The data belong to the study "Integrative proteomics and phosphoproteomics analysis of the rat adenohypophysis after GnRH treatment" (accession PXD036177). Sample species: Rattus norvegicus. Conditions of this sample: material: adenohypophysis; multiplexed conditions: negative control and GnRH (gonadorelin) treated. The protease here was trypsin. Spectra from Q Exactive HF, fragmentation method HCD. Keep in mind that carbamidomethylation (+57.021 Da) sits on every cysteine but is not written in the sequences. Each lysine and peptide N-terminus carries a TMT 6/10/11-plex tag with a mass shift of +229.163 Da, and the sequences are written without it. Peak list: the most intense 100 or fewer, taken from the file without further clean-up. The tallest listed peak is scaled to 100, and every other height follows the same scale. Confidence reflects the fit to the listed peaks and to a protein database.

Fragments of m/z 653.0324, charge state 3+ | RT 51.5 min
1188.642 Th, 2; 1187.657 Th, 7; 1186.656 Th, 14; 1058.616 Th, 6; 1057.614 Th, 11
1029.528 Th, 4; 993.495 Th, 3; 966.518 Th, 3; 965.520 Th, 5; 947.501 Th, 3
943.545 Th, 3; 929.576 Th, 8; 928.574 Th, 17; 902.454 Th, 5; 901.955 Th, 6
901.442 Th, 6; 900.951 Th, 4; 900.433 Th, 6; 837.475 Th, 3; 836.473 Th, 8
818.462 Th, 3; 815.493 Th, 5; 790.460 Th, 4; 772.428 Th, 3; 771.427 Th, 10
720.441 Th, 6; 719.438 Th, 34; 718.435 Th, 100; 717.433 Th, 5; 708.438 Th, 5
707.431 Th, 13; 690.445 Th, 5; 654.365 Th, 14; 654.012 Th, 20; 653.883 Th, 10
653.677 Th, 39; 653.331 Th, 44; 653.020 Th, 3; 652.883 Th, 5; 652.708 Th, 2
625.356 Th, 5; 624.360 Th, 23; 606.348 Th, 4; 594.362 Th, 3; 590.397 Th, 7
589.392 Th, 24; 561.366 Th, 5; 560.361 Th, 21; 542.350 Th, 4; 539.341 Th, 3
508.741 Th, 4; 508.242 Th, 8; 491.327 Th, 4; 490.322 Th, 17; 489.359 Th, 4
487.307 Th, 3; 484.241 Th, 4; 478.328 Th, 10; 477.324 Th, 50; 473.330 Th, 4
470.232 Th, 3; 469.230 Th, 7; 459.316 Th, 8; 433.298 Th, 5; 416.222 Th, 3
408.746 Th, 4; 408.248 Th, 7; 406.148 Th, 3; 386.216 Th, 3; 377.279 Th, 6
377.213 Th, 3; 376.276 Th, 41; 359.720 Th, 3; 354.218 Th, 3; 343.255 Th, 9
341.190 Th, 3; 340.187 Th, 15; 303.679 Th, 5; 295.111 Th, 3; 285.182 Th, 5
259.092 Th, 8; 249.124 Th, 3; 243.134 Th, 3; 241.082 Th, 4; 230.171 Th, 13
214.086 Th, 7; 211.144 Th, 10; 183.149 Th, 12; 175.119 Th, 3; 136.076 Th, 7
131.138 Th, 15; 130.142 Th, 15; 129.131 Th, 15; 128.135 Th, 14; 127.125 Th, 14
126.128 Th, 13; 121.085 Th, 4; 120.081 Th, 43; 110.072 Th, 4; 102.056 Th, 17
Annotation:
imm E 102.056
imm F 120.081
imm F 13C 121.085
reporter ion 126.128
reporter ion 127.125
reporter ion 128.135
reporter ion 129.131
reporter ion 130.142
reporter ion 131.138
internal PL-28 183.149
internal PL 211.144
tag ion 230.171
internal EE-18 241.082
internal LE 243.134
internal EE 259.092
internal FM(+15.99) 295.111
y3-18(2+) 303.679
internal EPL 340.187
internal EPL 13C 341.190
b1 343.255
y4-64(2+) 354.218
y1 376.276
y4-18(2+) 377.213
y1 13C 377.279
y4(2+) 386.216
y2-18 459.316
internal EPLE 469.230
internal EPLE 13C 470.232
y2 477.324
y2 13C 478.328
b2 490.322
b2 13C 491.327
y3-64 560.361
y3-64 13C 561.366
b3 589.392
b3 13C 590.397
y3-18 606.348
y3 624.360
a4 690.445
y4-64 707.431
y4-64 13C 708.438
b4 718.435
b4 13C 719.438
b4 13C2 720.441
y4 771.427
y4 13C 772.428
b5 815.493
y5-64 836.473
y5-64 13C 837.475
b6 928.574
b6 13C 929.576
y6-64 965.520
y6-64 13C 966.518
b7 1057.614
b7 13C 1058.616
b8 1186.656
b8 13C 1187.657
Call: LFVEPLEEFM(+15.99)TK (0.99)
Mods: oxidation on M10 | Formula: C86[13C]8H147N15[15N]2O25S | Error: +3.6 ppm | Share of listed intensity explained: 72% | Bond coverage: 11 of 11 | Order not fixed by the main ion series: none